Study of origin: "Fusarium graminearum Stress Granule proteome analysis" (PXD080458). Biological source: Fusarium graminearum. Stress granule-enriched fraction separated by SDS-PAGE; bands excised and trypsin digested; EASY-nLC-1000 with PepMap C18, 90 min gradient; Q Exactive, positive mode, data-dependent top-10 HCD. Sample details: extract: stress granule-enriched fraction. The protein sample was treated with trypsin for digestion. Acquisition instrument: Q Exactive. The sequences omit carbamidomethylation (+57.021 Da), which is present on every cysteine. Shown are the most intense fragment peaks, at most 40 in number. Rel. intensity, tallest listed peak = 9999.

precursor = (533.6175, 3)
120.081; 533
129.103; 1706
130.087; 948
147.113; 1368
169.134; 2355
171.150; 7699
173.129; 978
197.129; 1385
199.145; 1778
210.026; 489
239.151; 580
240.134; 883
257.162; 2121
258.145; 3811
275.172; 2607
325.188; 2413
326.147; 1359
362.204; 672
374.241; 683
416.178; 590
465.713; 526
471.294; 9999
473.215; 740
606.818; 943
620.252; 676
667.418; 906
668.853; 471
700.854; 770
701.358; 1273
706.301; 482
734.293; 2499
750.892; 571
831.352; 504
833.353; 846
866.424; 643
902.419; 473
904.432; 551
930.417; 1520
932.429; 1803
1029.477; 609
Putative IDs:
  VVSTHFM(+15.99)NPVPVQK: 99%
Modifications: oxidation on M7
Calculated mass: 1597.8286 Da
Intensity explained: 79%
From protein: 3-hydroxybutyryl-CoA dehydrogenase (FUG_LOCUS104036, A0A2H3FLK2)
Residues: 173-186
Species: Gibberella zeae
Residues the ladder does not order: S3-T4, H5-N8
Assigned peaks: 120.081 is F immonium, 129.103 is y1-H2O+, 130.087 is y1-NH3+, 147.113 is y1+, 169.134 is int. PV-CO, 171.150 is a2+, 197.129 is int. PV, 199.145 is b2+, 257.162 is y2-H2O+, 258.145 is y2-NH3+, 275.172 is y2+, 325.188 is int. PVQ, 326.147 is int. STH, 374.241 is y3+, 471.294 is y4+, 473.215 is int. STHF, 606.818 is y10++, 667.418 is y6+, 668.853 is y12-CH4SO++, 700.854 is y12++, 701.358 is y12++ iso1, 904.432 is a8+, 932.429 is b8+, 1029.477 is b9+